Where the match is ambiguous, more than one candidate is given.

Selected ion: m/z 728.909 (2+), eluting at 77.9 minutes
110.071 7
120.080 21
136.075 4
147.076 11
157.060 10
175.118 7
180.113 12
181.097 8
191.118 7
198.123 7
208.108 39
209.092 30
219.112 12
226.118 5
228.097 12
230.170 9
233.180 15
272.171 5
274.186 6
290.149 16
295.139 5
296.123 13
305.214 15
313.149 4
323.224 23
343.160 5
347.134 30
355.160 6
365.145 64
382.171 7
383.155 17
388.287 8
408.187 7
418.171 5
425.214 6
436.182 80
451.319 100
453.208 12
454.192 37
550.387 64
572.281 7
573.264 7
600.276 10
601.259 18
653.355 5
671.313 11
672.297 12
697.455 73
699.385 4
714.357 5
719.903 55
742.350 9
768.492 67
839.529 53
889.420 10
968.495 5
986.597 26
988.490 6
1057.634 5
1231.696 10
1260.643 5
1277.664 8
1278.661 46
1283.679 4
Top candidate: QPSSAFAAFVK[TMTpro]
How sure: 0.99
Modifications: a TMTpro tag on K11
Molecular formula: C62[13C]7H106N14[15N]2O18
Monoisotopic mass: 1455.8047 Da
Share of listed intensity explained: 64%
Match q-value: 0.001
Source protein: Complement C3 (C3, P01024)
Residues: 1061-1071
Organism: Homo sapiens
Order taken from the database: Q1-P2
Peaks accounted for:
451.319 y1 +K[TMTpro]
550.387 y2 +V
697.455 y3 +F
768.492 y4 +A
839.529 y5 +A
986.597 y6 +F
1057.634 y7 +A
1231.696 y9 +SS
226.118 b2 +QP
313.149 b3 +S
208.108 b2-H2O
209.092 b2-NH3
295.139 b3-H2O
296.123 b3-NH3
382.171 b4-H2O
383.155 b4-NH3
453.208 b5-H2O
454.192 b5-NH3
600.276 b6-H2O
601.259 b6-NH3
671.313 b7-H2O
672.297 b7-NH3
742.350 b8-H2O
889.420 b9-H2O
988.490 b10-H2O
198.123 a2
719.903 p-H2O(2+)
191.118 int(AF-CO)
219.112 int(AF)
290.149 int(AFA)
343.160 int(PSSA)
120.080 F immonium
305.214 cleaved tag

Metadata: The sample was sourced from Homo sapiens. Digestion enzyme: trypsin. Setup: Orbitrap Exploris 480, HCD.